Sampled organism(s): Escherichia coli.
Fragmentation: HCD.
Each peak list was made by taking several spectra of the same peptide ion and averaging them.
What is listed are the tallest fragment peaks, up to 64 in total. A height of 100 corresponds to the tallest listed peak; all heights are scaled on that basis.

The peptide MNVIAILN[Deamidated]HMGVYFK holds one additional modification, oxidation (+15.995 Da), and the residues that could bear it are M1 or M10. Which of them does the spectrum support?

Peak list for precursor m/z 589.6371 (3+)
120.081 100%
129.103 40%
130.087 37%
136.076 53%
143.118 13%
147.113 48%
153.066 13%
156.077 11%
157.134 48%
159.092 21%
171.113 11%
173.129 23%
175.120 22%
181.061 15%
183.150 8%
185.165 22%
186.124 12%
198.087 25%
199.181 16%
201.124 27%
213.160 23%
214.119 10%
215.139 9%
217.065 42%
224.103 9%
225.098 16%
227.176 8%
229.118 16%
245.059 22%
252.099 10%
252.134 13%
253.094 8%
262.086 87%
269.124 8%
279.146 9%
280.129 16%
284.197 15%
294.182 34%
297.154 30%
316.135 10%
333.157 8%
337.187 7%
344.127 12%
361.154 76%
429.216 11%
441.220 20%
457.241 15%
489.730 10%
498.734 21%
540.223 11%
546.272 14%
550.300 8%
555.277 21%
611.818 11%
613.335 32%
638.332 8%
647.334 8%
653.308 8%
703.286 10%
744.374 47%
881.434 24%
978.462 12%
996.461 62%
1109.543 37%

Take b2 at 262.086, b3 at 361.154 and y8 at 996.461: this evidence fits M1 and not M10. Assigned site M1: M[Oxidation]NVIAILN[Deamidated]HMGVYFK.

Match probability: 0.99
Peak assignments:
* 120.08 = Imm-F
* 129.10 = y1-H2O
* 130.09 = y1-NH3
* 136.08 = Imm-Y
* 147.11 = y1
* 185.17 = internal VI-CO
* 186.12 = internal NV-CO
* 198.09 = b2-CH4SO
* 199.18 = internal IL-CO
* 201.12 = internal LN[Deamidated]-CO
* 213.16 = internal VI
* 214.12 = internal NV
* 225.10 = internal N[Deamidated]H-CO
* 227.18 = internal IL
* 229.12 = internal LN[Deamidated]
* 245.06 = b2-NH3
* 253.09 = internal N[Deamidated]H
* 262.09 = b2
* 284.20 = internal VIA
* 294.18 = y2
* 297.15 = b3-CH4SO
* 333.16 = a3
* 344.13 = b3-NH3
* 361.15 = b3
* 441.22 = y7^2
* 457.24 = y3
* 498.73 = y8^2
* 555.28 = y9^2
* 611.82 = y10^2
* 613.34 = y5
* 647.33 = y11^2
* 744.37 = y6
* 881.43 = y7
* 996.46 = y8
* 1109.54 = y9